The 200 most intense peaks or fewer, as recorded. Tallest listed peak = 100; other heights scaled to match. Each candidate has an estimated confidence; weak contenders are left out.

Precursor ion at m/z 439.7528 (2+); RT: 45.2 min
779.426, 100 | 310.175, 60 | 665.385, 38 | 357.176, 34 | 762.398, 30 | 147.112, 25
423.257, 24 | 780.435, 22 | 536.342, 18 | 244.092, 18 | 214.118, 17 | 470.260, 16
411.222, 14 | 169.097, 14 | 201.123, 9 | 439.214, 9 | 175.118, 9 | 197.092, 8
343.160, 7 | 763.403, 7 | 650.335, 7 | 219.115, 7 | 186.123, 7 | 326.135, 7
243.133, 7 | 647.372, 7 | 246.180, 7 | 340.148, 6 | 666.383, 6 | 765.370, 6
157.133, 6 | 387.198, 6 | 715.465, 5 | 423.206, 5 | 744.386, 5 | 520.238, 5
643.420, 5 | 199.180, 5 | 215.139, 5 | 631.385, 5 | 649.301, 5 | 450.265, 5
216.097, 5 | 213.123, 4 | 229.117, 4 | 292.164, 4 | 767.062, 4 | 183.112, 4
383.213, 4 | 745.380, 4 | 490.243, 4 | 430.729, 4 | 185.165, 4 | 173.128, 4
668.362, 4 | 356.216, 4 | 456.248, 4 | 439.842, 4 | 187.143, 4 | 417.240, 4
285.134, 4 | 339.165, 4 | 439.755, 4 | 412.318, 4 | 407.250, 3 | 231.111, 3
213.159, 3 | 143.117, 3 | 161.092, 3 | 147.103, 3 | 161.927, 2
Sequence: VNELIYK
Certainty: high
Not ruled out: none
Modified residues: none | Monoisotopic mass: 877.4909 Da | Precursor error: +0.1 ppm | Protein match: Large ribosomal subunit protein uL30 (RPL7, P18124) | Location: 150-156 | Neutral mass: 877.491 Da | Termini: one end was not made by the enzyme
Peaks accounted for:
ion	m/z
y1+	147.112
y2+	310.175
y3+	423.257
y4+	536.342
y5+	665.385
y6+	779.426
b2+	214.118
b3+	343.160
b4+	456.248
y2-H2O+	292.164
y5-H2O+	647.372
y6-NH3+	762.398
b2-NH3+	197.092
b3-NH3+	326.135
a2+	186.123
internal-EL-CO	215.139
internal-NE-CO	216.097
internal-EL	243.133
internal-NE	244.092
internal-NEL-H2O	339.165
internal-ELI	356.216
internal-NEL	357.176
internal-NELI	470.260
y5+ 13C	666.383
y6-NH3+ 13C	763.403
y6+ 13C	780.435

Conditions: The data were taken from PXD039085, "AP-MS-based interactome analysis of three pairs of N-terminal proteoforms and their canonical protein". The biological source of the sample is Homo sapiens. The sample: strain: HEK293T; material: cells (anti-FLAG pull-down from lysate); treatment: bait PAIP1-FLAG canonical (full-length). Digestion: trypsin. Instrument and fragmentation method: Q Exactive HF, HCD.